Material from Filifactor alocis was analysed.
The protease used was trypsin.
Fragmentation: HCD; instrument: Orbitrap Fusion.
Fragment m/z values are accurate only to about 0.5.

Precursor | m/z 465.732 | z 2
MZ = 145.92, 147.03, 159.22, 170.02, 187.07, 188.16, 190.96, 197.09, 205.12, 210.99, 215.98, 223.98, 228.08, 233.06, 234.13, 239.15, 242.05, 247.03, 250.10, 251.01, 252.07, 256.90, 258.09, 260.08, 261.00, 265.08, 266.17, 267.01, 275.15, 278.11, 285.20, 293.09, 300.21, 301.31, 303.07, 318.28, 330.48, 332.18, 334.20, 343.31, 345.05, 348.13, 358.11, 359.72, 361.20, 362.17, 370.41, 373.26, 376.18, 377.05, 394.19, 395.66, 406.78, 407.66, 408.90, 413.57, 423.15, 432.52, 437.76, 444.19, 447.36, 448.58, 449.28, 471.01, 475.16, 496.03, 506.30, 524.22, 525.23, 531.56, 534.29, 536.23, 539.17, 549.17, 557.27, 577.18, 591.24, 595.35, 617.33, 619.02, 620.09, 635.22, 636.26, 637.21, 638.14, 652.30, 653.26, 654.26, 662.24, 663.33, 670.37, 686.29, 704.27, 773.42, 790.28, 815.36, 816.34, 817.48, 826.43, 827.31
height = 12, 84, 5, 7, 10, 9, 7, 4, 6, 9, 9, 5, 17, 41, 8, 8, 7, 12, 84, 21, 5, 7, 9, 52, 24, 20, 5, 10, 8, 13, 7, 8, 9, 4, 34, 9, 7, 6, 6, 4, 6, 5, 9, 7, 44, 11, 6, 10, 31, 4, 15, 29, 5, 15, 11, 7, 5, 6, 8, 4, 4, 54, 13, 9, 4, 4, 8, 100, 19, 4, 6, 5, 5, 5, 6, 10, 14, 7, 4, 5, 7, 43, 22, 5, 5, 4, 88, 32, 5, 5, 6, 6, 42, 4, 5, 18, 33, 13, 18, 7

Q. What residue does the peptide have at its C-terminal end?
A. K (lysine).

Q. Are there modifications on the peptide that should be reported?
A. No, nothing to report.

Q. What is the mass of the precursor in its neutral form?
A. It is 929.449 Da, since (m/z − 1.00728) × 2 gives that value.

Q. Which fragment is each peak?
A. 147.03 [y1], 250.10 [a2], 260.08 [y2], 278.11 [b2], 361.20 [y3], 362.17 [y3 isotope], 524.22 [y4], 525.23 [y4 isotope], 653.26 [y5], 654.26 [y5 isotope], 816.34 [y6], 817.48 [y6 isotope]

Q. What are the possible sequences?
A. NYEYTIK
Probability: 99%

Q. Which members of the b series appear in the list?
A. b2.

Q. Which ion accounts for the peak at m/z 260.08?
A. m/z 260.08 corresponds to y2, i.e. the last 2 residues (IK), charge 1+.